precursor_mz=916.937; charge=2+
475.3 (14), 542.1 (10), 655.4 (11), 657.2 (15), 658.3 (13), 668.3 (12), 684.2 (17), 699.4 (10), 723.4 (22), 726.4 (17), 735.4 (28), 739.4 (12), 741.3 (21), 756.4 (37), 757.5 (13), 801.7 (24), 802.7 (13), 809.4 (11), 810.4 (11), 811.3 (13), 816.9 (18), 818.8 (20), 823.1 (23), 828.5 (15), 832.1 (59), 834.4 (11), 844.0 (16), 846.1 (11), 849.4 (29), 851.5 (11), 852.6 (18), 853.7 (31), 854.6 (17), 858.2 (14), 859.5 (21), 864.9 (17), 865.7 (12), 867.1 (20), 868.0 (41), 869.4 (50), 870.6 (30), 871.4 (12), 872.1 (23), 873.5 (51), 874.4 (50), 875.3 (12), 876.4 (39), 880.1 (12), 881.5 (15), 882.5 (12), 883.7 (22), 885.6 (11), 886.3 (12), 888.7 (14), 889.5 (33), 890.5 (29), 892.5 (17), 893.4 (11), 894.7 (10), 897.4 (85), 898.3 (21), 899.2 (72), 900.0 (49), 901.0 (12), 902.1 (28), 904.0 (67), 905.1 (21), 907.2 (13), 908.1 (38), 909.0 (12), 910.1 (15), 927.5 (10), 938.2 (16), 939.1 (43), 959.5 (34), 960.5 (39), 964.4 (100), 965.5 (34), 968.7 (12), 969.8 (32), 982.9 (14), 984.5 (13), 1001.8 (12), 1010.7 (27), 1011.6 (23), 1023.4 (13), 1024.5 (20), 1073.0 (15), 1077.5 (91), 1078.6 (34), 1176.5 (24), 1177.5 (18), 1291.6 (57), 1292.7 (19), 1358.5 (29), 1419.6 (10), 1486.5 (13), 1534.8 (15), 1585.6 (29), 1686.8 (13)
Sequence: AVQDGADVIDC(+57.02)DVQVTK
Probability: 99%
Formula: C75H125N21O30S; Share of listed intensity explained: 32%; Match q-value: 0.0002; Order not fixed by the main ion series: G5-A6, C11-V13, Q14-T16
Peak identities:
| m/z | ion |
|---|---|
| 475.3 | y_4 |
| 849.4 | y_7 |
| 964.4 | y_8 |
| 1077.5 | y_9 |
| 1176.5 | y_10 |
| 1291.6 | y_11 |
| 1419.6 | y_13 |
| 1534.8 | y_14 |
| 832.1 | y_15 2+ |
| 881.5 | y_16 2+ |
| 542.1 | b_6 |
| 657.2 | b_7 |
| 756.4 | b_8 |
| 869.4 | b_9 |
| 984.5 | b_10 |
| 1358.5 | b_13 |
| 1686.8 | b_16 |
| 739.4 | b_8-NH3 |
| 851.5 | b_9-H2O |
| 908.1 | p-H2O 2+ |
| 757.5 | b_8 M+1 |
| 870.6 | b_9 M+1 |
| 965.5 | y_8 M+1 |
| 1078.6 | y_9 M+1 |
| 1177.5 | y_10 M+1 |
| 1292.7 | y_11 M+1 |

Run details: For digestion, trypsin was used. The data were collected using CID fragmentation. Expect fragment mass errors of up to 0.5 m/z.